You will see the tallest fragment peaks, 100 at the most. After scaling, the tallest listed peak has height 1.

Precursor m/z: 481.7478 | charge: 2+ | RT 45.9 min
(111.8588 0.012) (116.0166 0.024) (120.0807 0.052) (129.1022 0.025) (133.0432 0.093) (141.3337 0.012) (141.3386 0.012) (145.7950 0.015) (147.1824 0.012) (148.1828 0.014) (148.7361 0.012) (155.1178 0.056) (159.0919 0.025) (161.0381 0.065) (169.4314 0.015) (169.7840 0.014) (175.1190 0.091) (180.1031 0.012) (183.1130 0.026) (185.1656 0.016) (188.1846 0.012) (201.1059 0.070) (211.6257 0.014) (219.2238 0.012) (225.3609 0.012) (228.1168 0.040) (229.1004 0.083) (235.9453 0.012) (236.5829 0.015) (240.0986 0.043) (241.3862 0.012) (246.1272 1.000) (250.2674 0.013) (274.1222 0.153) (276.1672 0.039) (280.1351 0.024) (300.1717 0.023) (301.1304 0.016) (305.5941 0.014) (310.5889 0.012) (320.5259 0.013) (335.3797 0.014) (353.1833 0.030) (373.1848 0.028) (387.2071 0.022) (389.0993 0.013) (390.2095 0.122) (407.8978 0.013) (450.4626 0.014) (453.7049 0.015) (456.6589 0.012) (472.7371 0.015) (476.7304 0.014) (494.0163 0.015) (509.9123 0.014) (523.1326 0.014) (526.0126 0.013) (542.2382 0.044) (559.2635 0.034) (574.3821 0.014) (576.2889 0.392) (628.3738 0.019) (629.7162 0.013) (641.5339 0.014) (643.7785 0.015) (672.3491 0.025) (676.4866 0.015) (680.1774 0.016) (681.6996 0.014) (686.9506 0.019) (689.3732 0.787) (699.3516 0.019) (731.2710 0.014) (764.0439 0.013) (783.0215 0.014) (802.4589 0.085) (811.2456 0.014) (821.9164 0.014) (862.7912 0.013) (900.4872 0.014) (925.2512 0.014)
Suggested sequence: C[Carbamidomethyl]IIWNTR
Conf.: 99%
Other possibilities: none close
Mods: carbamidomethylation on C1 | Chemical formula: C42H67N13O11S | Theoretical neutral mass: 961.4804 Da | Protein match: Dysferlin (DYSF, O75923) | Neutral mass: 961.481 Da | Order not fixed by the main ion series: none
Fragment ions:
246.1272,a2
689.3732,y5
576.2889,y4
274.1222,b2
390.2095,y3
133.0432,a1
175.1190,y1
802.4589,y6
276.1672,y2
559.2635,y4-NH3
373.1848,y3-NH3
672.3491,y5-NH3
159.0919,imm W
280.1351,y4-NH3^2+
300.1717,IW internal
387.2071,b3
301.1304,WN internal

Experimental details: Origin (species): Homo sapiens. Sample conditions: clinical group: histologically normal; time: adult; material: colon; extract: basic reversed-phase peptide fractionation; method: basic reversed-phase fractionation, LTQ Orbitrap Elite; fraction: 18. Peptides were generated by digestion with trypsin. MS2 fragmentation method: HCD.